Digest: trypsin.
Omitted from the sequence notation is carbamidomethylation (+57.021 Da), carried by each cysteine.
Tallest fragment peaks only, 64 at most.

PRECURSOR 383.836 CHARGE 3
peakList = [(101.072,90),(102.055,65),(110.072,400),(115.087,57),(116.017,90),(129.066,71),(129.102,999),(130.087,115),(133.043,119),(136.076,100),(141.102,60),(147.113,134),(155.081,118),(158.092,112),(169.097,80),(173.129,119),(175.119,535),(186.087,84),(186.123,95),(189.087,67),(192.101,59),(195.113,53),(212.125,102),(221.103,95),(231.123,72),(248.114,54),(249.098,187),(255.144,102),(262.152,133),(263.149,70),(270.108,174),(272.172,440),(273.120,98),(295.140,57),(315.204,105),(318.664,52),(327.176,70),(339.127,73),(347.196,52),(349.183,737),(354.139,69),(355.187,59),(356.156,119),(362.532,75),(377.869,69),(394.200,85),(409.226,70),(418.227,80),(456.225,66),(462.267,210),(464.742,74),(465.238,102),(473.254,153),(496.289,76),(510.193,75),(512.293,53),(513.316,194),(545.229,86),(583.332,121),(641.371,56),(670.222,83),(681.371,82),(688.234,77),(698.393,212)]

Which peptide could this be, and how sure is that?
#1 SEHSSCLSSR (confident, 99%)

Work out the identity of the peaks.
y(3) at 349.18 | y(1) at 175.12 | imm H at 110.07 | y(4) at 462.27 | y(2) at 262.15 | imm C(cam) at 133.04 | y(1)-NH3 at 158.09 | b(6)-H2O at 670.22 | b(6) at 688.23 | b(5)-H2O at 510.19 | b(3) at 354.14 | a(2) at 189.09 | imm E at 102.06

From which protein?
Teneurin-1 (Tenm1, Q9WTS4), residues 130 to 139.

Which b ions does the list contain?
b3 and b6.